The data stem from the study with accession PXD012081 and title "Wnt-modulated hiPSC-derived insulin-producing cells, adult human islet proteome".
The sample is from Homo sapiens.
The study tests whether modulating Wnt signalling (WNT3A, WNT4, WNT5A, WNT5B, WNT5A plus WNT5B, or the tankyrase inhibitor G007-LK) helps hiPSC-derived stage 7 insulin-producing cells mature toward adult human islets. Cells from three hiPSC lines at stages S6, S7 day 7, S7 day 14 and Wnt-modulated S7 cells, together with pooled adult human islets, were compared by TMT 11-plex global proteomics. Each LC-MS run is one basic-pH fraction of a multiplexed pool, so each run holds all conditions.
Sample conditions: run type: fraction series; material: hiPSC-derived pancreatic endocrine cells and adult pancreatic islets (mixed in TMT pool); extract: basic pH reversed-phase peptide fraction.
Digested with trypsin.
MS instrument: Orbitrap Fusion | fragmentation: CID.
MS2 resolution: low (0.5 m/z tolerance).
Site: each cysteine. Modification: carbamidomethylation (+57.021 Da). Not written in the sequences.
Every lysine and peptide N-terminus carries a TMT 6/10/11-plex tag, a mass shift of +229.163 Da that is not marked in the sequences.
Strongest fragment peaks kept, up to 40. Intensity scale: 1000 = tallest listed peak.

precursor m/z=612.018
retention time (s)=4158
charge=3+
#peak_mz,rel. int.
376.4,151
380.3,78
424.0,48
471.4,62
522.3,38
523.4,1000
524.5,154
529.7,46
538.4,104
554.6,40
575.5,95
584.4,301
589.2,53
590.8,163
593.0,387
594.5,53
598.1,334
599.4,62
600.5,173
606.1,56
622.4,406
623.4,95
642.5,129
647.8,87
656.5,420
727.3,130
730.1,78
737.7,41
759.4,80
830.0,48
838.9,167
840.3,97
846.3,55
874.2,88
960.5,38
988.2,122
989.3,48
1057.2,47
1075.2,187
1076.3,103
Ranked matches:
#1 LQQQFNSHVFK (prob. 0.99)
PTMs: only the fixed ones
Molecular formula: C79[13C]8H134N20[15N]2O21
Theoretical neutral mass: 1833.0303 Da
Backbone bonds with an ion: 8 of 10
Protein match: Unconventional myosin-Vb (MYO5B, Q9ULV0)
Protein positions: 462-472
Neutral mass: 1833.032 Da
Peak identities:
y1 376.4
y4(2+) 380.3
y5(2+) 424.0
y2 523.4
y2+i 524.5
b7(2+) 538.4
y7(2+) 554.6
b3 599.4
p-H2O(3+) 606.1
y3 622.4
y3+i 623.4
b9-NH3(2+) or b9-H2O(2+) 647.8
b9(2+) 656.5
b4 727.3
b10(2+) 730.1
y4 759.4
y5 846.3
b5 874.2
y6 960.5